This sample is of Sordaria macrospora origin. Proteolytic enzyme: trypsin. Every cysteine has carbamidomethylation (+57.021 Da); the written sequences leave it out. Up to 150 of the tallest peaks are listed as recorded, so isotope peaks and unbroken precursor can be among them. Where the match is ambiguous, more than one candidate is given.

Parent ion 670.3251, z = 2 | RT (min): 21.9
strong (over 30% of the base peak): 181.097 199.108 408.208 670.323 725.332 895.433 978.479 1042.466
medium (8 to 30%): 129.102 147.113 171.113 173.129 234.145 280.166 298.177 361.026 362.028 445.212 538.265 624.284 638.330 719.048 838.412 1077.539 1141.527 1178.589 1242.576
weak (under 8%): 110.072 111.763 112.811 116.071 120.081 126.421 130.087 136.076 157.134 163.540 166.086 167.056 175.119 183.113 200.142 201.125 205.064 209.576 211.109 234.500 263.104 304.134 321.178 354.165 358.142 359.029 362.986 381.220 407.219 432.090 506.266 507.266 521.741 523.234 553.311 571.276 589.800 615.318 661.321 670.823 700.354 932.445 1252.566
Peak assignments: {"147.113": "y1", "234.145": "y2", "321.178": "y3", "408.208": "y4", "523.234": "y5", "624.284": "y6", "725.332": "y7", "838.412": "y8", "895.433": "y9", "1042.466": "y10", "521.741": "y10++", "1141.527": "y11", "571.276": "y11++", "1242.576": "y12", "199.108": "b2", "298.177": "b3", "445.212": "b4", "615.318": "b6", "932.445": "b9", "129.102": "y1-H2O", "130.087": "y1-NH3", "304.134": "y6-NH3++", "354.165": "y7-H2O++", "978.479": "y10-CH4SO", "1077.539": "y11-CH4SO", "1178.589": "y12-CH4SO", "181.097": "b2-H2O", "280.166": "b3-H2O", "171.113": "a2", "638.330": "precursor-CH4SO++", "661.321": "precursor-H2O++", "670.323": "precursor++", "173.129": "int(TV-CO)", "183.113": "int(TV-H2O)", "201.125": "int(TV)", "205.064": "int(M(+15.99)G)", "670.823": "precursor++ 13C"}
Best hit: PTVM(+15.99)GLTTDSSSK, probability 99%
Modifications: oxidation on M4
Chemical formula: C54H94N14O23S
Theoretical neutral mass: 1338.6337 Da
Intensity explained: 78%
Bond coverage: 12 of 12
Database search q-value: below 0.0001
Observed mass: 1338.636 Da
Order taken from the database: none